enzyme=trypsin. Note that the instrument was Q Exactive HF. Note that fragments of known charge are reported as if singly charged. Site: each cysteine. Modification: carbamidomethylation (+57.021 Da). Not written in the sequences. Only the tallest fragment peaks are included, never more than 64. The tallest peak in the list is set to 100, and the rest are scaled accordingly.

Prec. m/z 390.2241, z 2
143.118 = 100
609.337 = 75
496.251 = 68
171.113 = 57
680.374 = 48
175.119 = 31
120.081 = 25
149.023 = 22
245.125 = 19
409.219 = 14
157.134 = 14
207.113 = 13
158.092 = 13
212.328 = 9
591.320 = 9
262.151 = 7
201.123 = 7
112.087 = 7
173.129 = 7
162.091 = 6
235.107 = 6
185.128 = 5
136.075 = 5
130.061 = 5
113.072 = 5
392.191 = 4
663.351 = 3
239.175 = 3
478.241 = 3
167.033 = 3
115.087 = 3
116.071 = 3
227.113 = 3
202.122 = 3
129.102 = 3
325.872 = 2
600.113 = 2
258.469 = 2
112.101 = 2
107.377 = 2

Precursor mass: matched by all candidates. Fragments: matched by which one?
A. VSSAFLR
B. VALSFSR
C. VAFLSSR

Choose B, VALSFSR. Ion types: b and y; matched: 2 for A, 7 for B and 5 for C.

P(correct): 99%
Fragment assignments:
| m/z | ion |
|---|---|
| 112.087 | imm R-NH3 |
| 120.081 | imm F |
| 143.118 | a_2 |
| 157.134 | internal-AL-CO |
| 158.092 | y_1-NH3 |
| 171.113 | b_2 |
| 173.129 | internal-LS-CO |
| 175.119 | y_1 |
| 185.128 | internal-AL |
| 201.123 | internal-LS |
| 207.113 | internal-SF-CO |
| 235.107 | internal-SF |
| 245.125 | y_2-NH3 |
| 262.151 | y_2 |
| 392.191 | y_3-NH3 |
| 409.219 | y_3 |
| 478.241 | y_4-H2O |
| 496.251 | y_4 |
| 591.320 | y_5-H2O |
| 609.337 | y_5 |
| 663.351 | y_6-NH3 |
| 680.374 | y_6 |